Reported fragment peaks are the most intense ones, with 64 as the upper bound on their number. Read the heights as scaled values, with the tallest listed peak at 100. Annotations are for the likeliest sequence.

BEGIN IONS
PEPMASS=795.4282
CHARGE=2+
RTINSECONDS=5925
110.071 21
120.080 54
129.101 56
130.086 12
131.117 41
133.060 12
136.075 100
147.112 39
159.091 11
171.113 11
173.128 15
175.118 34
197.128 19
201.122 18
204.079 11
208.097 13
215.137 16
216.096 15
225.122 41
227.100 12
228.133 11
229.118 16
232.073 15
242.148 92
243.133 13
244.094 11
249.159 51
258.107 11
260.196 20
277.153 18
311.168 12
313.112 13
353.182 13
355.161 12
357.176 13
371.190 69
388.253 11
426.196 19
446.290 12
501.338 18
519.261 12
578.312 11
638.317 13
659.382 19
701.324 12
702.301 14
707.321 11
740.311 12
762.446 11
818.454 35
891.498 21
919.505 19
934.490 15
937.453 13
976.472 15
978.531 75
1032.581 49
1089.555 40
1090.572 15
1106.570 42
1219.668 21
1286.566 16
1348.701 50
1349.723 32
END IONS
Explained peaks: 120.080 (F immonium); 129.101 (y1-H2O+); 130.086 (y1-NH3+); 147.112 (y1+); 215.137 (internal-EL-CO); 216.096 (internal-QS); 225.122 (b2-NH3+); 228.133 (internal-NL); 242.148 (b2+); 243.133 (internal-EL); 258.107 (internal-QE); 260.196 (y2+); 353.182 (b3-H2O+); 371.190 (b3+); 388.253 (y3+); 501.338 (y4+); 762.446 (y6+); 891.498 (y7+); 978.531 (y8+); 1089.555 (y9-NH3+); 1106.570 (y9+); 1219.668 (y10+); 1348.701 (y11+)
Hits:
1) LQELQSEFNLQIK (confidence 0.99)
Mods: none
Formula: C71H116N18O23
Precursor error: -2.7 ppm
Explained intensity: 48%
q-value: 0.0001
Protein match: RP-S2 (MEDL_49016, A0A8S3TYX1)
Location: 50-62
Species: Mytilus edulis

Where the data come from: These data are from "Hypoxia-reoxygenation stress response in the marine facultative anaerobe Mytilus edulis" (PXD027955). Sample from Mytilus edulis. Sample details: material: digestive gland mitochondria; extract: phosphoprotein enrichment; treatment: hypoxia-reoxygenation (10 min anoxia, 15 min reoxygenation). Enzyme: trypsin. Spectrometer: Q Exactive.